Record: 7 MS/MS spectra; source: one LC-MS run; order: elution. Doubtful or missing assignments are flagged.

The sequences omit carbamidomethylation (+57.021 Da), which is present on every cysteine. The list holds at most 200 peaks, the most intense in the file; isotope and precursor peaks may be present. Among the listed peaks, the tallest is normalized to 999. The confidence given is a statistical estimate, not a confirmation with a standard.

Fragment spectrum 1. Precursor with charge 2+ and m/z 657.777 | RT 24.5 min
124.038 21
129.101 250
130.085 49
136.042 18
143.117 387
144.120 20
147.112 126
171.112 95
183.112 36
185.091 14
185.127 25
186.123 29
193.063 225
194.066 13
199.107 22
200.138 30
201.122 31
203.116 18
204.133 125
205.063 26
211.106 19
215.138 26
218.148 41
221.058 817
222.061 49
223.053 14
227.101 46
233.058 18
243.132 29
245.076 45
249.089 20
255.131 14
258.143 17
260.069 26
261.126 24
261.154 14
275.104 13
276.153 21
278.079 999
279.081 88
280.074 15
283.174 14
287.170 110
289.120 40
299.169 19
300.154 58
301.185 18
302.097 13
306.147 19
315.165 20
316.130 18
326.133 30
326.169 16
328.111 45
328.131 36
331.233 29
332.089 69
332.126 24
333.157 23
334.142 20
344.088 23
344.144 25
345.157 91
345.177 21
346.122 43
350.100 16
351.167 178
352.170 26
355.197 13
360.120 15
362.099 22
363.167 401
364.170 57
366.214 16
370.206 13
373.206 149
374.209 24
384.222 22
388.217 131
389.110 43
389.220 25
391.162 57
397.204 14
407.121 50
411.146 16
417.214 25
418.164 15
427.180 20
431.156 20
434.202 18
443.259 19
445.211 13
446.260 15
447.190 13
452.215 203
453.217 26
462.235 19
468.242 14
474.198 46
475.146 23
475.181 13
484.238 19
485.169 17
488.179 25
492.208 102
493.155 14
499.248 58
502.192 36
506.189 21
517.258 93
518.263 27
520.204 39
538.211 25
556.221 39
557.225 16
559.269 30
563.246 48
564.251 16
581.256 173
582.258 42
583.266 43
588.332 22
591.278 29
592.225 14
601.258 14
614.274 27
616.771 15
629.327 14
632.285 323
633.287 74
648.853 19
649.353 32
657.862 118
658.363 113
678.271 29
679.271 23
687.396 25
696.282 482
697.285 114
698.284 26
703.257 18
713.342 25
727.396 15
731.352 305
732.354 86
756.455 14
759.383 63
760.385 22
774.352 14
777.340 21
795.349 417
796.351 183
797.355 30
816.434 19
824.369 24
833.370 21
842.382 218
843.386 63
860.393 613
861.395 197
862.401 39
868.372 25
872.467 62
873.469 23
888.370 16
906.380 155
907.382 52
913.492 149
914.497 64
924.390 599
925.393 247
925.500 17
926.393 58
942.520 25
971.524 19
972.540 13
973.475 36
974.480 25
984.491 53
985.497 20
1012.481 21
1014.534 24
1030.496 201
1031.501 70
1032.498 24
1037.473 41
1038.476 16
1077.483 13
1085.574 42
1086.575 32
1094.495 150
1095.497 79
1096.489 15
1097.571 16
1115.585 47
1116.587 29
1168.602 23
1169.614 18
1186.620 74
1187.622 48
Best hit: GM[+31.9898]GIEVDETM[+15.9949]GK
Reliability: 85%
Annotation:
  278.079 b_3
  221.058 b_2
  860.393 y_8-CH4SO
  924.390 y_8
  696.282 y_6
  795.349 y_7
  363.167 a_4
  143.117 int. GI-CO
  632.285 y_6-CH4SO
  731.352 y_7-CH4SO
  129.101 y_1-H2O
  925.393 y_8 isotope
  193.063 a_2
  452.215 y_4
  1030.496 y_10-CH4SO
  861.395 y_8-CH4SO isotope
  796.351 y_7 isotope
  351.167 y_3
  581.256 y_5
  906.380 y_8-H2O
  1094.495 y_10
  388.217 y_4-CH4SO
  147.112 y_1
  204.133 y_2
  697.285 y_6 isotope
  287.170 y_3-CH4SO
  492.208 a_5
  171.112 int. GI
  517.258 y_5-CH4SO
  279.081 b_3 isotope
  732.354 y_7-CH4SO isotope
  1095.497 y_10 isotope
  633.287 y_6-CH4SO isotope
  1031.501 y_10-CH4SO isotope
  300.154 int. GIE
  926.393 y_8 2nd isotope
  391.162 b_4
  364.170 a_4 isotope
  907.382 y_8-H2O isotope
  130.085 y_1-NH3
  222.061 b_2 isotope
  563.246 y_5-H2O
  245.076 int. DE
  328.111 int. DET-H2O
  346.122 int. DET
  582.258 y_5 isotope
  1037.473 y_9
  862.401 y_8-CH4SO 2nd isotope
  520.204 b_5
  502.192 b_5-H2O
  973.475 y_9-CH4SO
  326.133 int. EVD-H2O
  797.355 y_7 2nd isotope
  186.123 y_2-H2O
  678.271 y_6-H2O
  243.132 int. IE
  518.263 y_5-CH4SO isotope
  698.284 y_6 2nd isotope
  205.063 int. M[+15.9949]G
  260.069 b_3-H2O
  215.138 int. IE-CO
  352.170 y_3 isotope
  453.217 y_4 isotope
  389.220 y_4-CH4SO isotope
  344.144 int. EVD
  974.480 y_9-CH4SO isotope
  1032.498 y_10-CH4SO 2nd isotope
  679.271 y_6-H2O isotope
  333.157 y_3-H2O
  777.340 y_7-H2O
  144.120 int. GI-CO isotope
  334.142 y_3-NH3
  249.089 int. TM[+15.9949]
  434.202 y_4-H2O
  1038.476 y_9 isotope
  564.251 y_5-H2O isotope
  601.258 b_6-H2O
  493.155 int. DETM[+15.9949]
  194.066 a_2 isotope

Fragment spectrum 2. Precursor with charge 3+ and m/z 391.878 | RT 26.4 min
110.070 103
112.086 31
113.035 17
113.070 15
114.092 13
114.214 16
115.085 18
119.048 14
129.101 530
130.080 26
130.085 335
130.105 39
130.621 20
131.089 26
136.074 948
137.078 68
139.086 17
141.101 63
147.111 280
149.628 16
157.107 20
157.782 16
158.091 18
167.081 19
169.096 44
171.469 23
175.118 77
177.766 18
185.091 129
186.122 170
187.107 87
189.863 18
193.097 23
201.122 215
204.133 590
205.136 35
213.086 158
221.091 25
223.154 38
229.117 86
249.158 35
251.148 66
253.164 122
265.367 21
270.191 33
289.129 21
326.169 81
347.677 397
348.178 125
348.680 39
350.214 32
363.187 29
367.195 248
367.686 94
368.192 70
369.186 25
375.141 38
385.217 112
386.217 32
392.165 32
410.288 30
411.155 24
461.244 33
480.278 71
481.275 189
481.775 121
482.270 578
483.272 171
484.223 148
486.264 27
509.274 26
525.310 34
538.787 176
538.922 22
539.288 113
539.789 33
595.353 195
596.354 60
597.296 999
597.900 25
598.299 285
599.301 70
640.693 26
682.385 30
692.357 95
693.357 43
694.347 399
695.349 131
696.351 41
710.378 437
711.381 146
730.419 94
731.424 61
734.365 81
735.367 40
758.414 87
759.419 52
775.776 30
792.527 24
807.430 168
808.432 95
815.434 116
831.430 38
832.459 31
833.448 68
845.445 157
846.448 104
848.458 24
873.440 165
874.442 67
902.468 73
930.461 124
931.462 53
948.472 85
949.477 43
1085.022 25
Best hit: PDLRPDIYGK
Reliability: 99%
Annotation:
  136.074 Imm-Y
  204.133 y_2
  482.270 b_4
  129.101 y_1-H2O
  694.347 b_6
  347.677 b_6++
  130.085 y_1-NH3
  147.111 y_1
  367.195 y_3
  201.122 int. DL-CO
  481.275 y_8++
  538.787 y_9++
  483.272 b_4 isotope
  186.122 y_2-H2O
  807.430 b_7
  213.086 b_2
  695.349 b_6 isotope
  185.091 a_2
  348.178 b_6++ isotope
  481.775 y_8++ isotope
  539.288 y_9++ isotope
  385.217 int. DLR
  808.432 b_7 isotope
  692.357 y_6
  187.107 y_2-NH3
  229.117 int. DL
  326.169 b_3
  480.278 y_4
  137.078 Imm-Y isotope
  693.357 y_6 isotope
  696.351 b_6 2nd isotope
  130.105 y_1-H2O isotope
  348.680 b_6++ 2nd isotope
  831.430 y_7-NH3
  205.136 y_2 isotope
  539.789 y_9++ 2nd isotope
  270.191 int. LR
  386.217 int. DLR isotope
  112.086 Imm-R-NH3
  131.089 y_1-NH3 isotope
  369.186 int. RPD
  221.091 int. YG
  848.458 y_7
  193.097 int. YG-CO

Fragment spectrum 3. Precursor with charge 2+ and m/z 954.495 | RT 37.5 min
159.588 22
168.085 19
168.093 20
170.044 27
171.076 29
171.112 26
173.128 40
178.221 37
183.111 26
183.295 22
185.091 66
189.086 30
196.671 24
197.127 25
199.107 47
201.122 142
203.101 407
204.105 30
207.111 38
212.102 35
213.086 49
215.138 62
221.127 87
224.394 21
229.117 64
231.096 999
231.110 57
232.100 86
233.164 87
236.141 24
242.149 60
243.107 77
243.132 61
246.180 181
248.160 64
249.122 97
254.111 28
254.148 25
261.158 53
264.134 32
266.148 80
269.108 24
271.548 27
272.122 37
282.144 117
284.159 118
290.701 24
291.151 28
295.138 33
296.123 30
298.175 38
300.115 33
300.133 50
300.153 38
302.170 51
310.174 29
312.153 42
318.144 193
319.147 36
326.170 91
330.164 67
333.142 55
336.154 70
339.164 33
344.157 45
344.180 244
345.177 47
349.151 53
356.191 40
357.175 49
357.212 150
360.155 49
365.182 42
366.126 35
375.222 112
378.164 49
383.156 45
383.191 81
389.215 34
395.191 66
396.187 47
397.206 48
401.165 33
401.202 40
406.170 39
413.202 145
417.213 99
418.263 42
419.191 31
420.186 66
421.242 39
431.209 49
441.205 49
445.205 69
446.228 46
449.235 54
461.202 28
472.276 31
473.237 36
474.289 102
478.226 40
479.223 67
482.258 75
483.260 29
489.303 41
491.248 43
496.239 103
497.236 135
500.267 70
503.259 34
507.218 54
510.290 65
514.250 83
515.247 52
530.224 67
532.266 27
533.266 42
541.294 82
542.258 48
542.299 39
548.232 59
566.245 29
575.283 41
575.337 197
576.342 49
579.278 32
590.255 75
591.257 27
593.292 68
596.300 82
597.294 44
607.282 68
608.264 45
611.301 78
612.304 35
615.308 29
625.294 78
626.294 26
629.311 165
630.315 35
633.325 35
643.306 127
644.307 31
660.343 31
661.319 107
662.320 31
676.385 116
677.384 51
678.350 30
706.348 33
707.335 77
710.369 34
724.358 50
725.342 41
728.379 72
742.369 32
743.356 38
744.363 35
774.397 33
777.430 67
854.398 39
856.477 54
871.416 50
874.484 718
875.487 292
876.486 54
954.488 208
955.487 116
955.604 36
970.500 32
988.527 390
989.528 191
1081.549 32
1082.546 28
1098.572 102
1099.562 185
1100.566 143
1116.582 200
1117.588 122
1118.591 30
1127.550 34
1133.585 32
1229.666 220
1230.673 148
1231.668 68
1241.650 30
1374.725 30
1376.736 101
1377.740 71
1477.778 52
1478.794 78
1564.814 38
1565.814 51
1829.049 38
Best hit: TELSTFIQNPTTTVEVK
Reliability: 99%
Annotation:
  231.096 b_2
  874.484 y_8
  203.101 a_2
  988.527 y_9
  875.487 y_8 isotope
  344.180 b_3
  1229.666 y_11
  1116.582 y_10
  575.337 y_5
  318.144 int. STF-H2O
  989.528 y_9 isotope
  1099.562 y_10-NH3
  246.180 y_2
  629.311 int. PTTTVE
  357.212 y_3-H2O
  1230.673 y_11 isotope
  413.202 b_4-H2O
  1100.566 y_10-NH3 isotope
  201.122 int. LS
  1117.588 y_10 isotope
  284.159 int. LST-H2O
  282.144 int. PTT-H2O
  676.385 y_6
  375.222 y_3
  661.319 b_6-H2O
  1098.572 y_10-H2O
  474.289 y_4
  1376.736 y_12
  249.122 int. TF
  326.170 b_3-H2O
  221.127 int. TF-CO
  233.164 int. FI-CO
  232.100 b_2 isotope
  514.250 b_5-H2O
  243.107 int. QN
  1377.740 y_12 isotope
  500.267 int. PTTTV
  336.154 int. STF
  1231.668 y_11 2nd isotope
  330.164 int. ELS
  777.430 y_7
  229.117 int. VE
  215.138 int. EL-CO
  243.132 int. EL
  242.149 int. IQ
  231.110 int. TF-H2O
  449.235 int. LSTF
  856.477 y_8-H2O
  876.486 y_8 2nd isotope
  261.158 int. FI
  1477.778 y_13
  1565.814 y_14 isotope
  677.384 y_6 isotope
  302.170 int. LST
  576.342 y_5 isotope
  441.205 int. QNPT
  213.086 b_2-H2O
  431.209 b_4
  199.107 int. PT
  312.153 int. ELS-H2O
  173.128 int. LS-CO
  401.202 int. PTTT
  356.191 int. IQN
  1564.814 y_14
  300.153 int. PTT
  319.147 int. STF-H2O isotope
  630.315 int. PTTTVE isotope
  212.102 int. NP
  503.259 int. FIQN
  389.215 int. FIQ
  774.397 b_7-H2O
  662.320 b_6-H2O isotope
  1118.591 y_10 2nd isotope
  189.086 int. ST
  204.105 a_2 isotope
  171.076 int. ST-H2O
  183.111 int. LS-H2O
  171.112 int. PT-CO

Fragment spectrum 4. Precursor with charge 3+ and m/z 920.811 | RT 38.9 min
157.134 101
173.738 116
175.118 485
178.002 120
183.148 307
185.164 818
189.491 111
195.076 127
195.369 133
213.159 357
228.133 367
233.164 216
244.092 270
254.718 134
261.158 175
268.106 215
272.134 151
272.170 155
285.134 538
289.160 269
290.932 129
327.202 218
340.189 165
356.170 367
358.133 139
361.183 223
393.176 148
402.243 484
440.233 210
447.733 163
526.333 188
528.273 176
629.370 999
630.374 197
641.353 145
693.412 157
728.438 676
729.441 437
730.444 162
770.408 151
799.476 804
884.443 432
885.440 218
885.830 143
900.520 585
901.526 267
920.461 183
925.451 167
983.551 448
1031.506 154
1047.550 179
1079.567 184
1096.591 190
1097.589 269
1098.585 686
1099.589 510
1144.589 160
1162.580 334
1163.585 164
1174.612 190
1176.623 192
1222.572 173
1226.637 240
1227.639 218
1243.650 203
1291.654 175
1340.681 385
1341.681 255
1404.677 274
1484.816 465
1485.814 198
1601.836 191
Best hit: VINEN[+0.9840]GKGAVIFINQDM[+15.9949]TAVNLLNR
Reliability: 85%
Annotation:
  629.370 y_5
  185.164 a_2
  799.476 y_7
  1098.585 y_10-CH4SO
  728.438 y_6
  900.520 y_8
  1099.589 y_10-CH4SO isotope
  175.118 y_1
  402.243 y_3
  983.551 y_9-CH4SO
  729.441 y_6 isotope
  884.443 b_9
  1340.681 y_12-CH4SO
  228.133 int. IN
  213.159 b_2
  1162.580 y_10
  1404.677 y_12
  244.092 int. NE
  289.160 y_2
  901.526 y_8 isotope
  1341.681 y_12-CH4SO isotope
  1226.637 b_12-NH3
  327.202 b_3
  885.440 b_9 isotope
  1227.639 b_12-NH3 isotope
  233.164 int. IF-CO
  1243.650 b_12
  630.374 y_5 isotope
  1096.591 b_11
  1079.567 b_11-NH3
  1047.550 y_9
  261.158 int. IF
  1163.585 y_10 isotope
  730.444 y_6 2nd isotope
  272.134 y_2-NH3
  358.133 int. NQD

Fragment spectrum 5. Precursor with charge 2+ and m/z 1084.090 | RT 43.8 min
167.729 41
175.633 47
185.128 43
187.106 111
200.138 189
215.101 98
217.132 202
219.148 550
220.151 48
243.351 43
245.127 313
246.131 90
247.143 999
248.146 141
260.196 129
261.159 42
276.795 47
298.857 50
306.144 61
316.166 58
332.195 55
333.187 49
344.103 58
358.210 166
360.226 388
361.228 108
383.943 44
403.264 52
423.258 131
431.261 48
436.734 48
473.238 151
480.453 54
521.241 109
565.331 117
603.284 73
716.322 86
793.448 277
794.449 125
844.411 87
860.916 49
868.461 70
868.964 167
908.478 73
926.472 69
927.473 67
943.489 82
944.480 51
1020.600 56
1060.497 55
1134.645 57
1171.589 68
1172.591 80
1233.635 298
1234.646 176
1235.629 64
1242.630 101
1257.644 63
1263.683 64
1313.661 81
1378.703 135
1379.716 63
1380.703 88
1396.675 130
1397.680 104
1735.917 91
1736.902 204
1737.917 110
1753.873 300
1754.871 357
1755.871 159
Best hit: FVLAPFIDENKVLDAAYLK selected as M+1
Reliability: 99%
Annotation:
  247.143 b_2
  219.148 a_2
  360.226 b_3
  245.127 int. PF
  793.448 y_7
  217.132 int. PF-CO
  868.964 y_15++ isotope
  358.210 int. PFI
  473.238 int. PFID
  248.146 b_2 isotope
  1378.703 y_12
  423.258 y_3
  260.196 y_2
  794.449 y_7 isotope
  565.331 y_5
  361.228 b_3 isotope
  1735.917 y_15
  246.131 int. PF isotope
  716.322 int. PFIDEN
  868.461 y_15++
  1263.683 y_11
  1257.644 b_11-NH3
  1379.716 y_12 isotope
  306.144 int. AAY
  316.166 int. APF
  1134.645 y_10
  1020.600 y_9
  431.261 b_4
  220.151 a_2 isotope
  185.128 int. LA
  261.159 int. FI

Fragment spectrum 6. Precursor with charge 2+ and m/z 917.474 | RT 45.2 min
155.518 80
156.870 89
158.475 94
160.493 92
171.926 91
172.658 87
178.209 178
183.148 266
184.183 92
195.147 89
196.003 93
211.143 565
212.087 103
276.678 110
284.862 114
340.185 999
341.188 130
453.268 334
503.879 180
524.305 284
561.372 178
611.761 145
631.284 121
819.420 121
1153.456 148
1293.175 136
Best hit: [+26.0157]-IAELAETTVVIETM[+15.9949]SGK
Reliability: 40%
Annotation:
  340.185 b_3
  211.143 b_2
  453.268 b_4
  524.305 b_5
  183.148 a_2
  341.188 b_3 isotope

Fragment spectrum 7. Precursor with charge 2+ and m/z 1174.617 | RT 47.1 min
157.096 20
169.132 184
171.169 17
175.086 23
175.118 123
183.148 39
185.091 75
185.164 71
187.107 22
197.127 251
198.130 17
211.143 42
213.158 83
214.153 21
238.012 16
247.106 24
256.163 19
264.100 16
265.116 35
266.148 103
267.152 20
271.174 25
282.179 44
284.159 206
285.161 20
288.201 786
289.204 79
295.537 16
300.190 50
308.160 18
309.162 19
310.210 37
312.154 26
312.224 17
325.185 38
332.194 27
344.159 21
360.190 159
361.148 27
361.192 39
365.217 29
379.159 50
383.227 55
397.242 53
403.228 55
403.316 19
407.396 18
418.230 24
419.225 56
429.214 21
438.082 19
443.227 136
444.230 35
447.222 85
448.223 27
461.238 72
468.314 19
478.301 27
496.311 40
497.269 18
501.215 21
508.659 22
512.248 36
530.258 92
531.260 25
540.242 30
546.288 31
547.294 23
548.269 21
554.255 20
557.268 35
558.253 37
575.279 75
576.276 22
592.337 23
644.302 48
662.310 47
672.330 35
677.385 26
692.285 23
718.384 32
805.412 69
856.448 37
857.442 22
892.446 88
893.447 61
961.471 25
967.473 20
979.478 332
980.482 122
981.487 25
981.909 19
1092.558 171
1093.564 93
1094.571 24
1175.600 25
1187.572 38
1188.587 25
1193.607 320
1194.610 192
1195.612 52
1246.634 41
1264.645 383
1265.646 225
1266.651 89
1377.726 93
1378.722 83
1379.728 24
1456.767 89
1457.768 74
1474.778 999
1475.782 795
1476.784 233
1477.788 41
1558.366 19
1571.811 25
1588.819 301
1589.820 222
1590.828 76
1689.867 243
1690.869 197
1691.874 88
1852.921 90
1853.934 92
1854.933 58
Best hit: IVSPVYTNPIATISSSW[+15.9949]LDIR
Reliability: 70%
Annotation:
  1474.778 y_13
  1475.782 y_13 isotope
  288.201 y_2
  1264.645 y_11
  979.478 y_8
  1193.607 y_10
  1588.819 y_14
  197.127 int. PV
  1689.867 y_15
  1476.784 y_13 2nd isotope
  1265.646 y_11 isotope
  1589.820 y_14 isotope
  284.159 int. VSP
  1690.869 y_15 isotope
  1194.610 y_10 isotope
  169.132 int. PV-CO
  1092.558 y_9
  360.190 int. PVY
  175.118 y_1
  980.482 y_8 isotope
  266.148 int. VSP-H2O
  1377.726 y_12
  1093.564 y_9 isotope
  1853.934 y_16 isotope
  1852.921 y_16
  1456.767 y_13-H2O
  1266.651 y_11 2nd isotope
  1691.874 y_15 2nd isotope
  892.446 y_7
  447.222 int. SPVY
  213.158 b_2
  1378.722 y_12 isotope
  289.204 y_2 isotope
  1590.828 y_14 2nd isotope
  575.279 int. PVYTN
  185.091 int. SP
  1457.768 y_13-H2O isotope
  461.238 int. PVYT
  185.164 a_2
  805.412 y_6
  893.447 y_7 isotope
  1854.933 y_16 2nd isotope
  403.228 y_3
  383.227 int. VSPV
  397.242 b_4
  1195.612 y_10 2nd isotope
  379.159 int. YTN
  300.190 b_3
  282.179 b_3-H2O
  211.143 int. PI
  1246.634 y_11-H2O
  1477.788 y_13 3rd isotope
  496.311 b_5
  361.192 int. PVY isotope
  183.148 int. PI-CO
  325.185 int. NPI
  856.448 b_8-H2O
  265.116 int. YT
  672.330 int. PVYTNP
  718.384 y_5
  478.301 b_5-H2O
  361.148 int. YTN-H2O
  448.223 int. SPVY isotope
  271.174 y_2-NH3
  961.471 y_8-H2O
  981.487 y_8 2nd isotope
  1379.728 y_12 2nd isotope
  247.106 int. YT-H2O
  1094.571 y_9 2nd isotope
  187.107 int. VS
  285.161 int. VSP isotope
  157.096 int. SP-CO
  267.152 int. VSP-H2O isotope
  468.314 a_5
  198.130 int. PV isotope

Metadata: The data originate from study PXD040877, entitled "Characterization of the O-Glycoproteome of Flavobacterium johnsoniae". The sample material stems from Flavobacterium johnsoniae UW101. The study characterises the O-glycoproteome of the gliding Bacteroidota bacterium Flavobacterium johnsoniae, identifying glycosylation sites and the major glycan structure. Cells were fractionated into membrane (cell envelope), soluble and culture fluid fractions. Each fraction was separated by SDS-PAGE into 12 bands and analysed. The sample: strain: UW101; material: soluble fraction; extract: SDS-PAGE gel bands, trypsin digest. Digest: trypsin. Instrument of acquisition: Orbitrap Fusion Lumos.